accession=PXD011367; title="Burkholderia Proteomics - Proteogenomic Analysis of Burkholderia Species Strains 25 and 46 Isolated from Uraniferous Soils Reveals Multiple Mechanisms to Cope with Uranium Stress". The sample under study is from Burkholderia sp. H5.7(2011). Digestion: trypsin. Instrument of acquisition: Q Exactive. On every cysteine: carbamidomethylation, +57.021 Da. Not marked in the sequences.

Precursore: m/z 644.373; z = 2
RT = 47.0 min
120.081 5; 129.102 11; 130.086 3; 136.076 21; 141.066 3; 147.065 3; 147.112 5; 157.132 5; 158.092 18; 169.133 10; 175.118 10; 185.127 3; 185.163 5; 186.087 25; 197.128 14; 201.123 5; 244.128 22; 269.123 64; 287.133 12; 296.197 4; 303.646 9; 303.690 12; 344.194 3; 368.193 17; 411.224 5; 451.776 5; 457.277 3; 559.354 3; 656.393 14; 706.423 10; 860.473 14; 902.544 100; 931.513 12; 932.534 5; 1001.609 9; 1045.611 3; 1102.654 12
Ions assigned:
imm(F)	120.081
int(LA-CO)	157.132
a2	158.092
int(VP-CO)	169.133
y1	175.118
int(LA)	185.127
b2	186.087
int(VP)	197.128
int(TV)	201.123
b3-H2O	269.123
b3	287.133
int(VPV)	296.197
int(PVF)	344.194
b4-H2O	368.193
y8^2+	451.776
int(PVFL)	457.277
y5	559.354
y6	706.423
y8	902.544
y9	1001.609
y10	1102.654
Candidate: NATVPVFLLASR
Confidence: confident
Modifications: none
Intensity explained: 70%
Bonds covered: 6 of 11
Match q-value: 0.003
Measured neutral mass: 1286.731 Da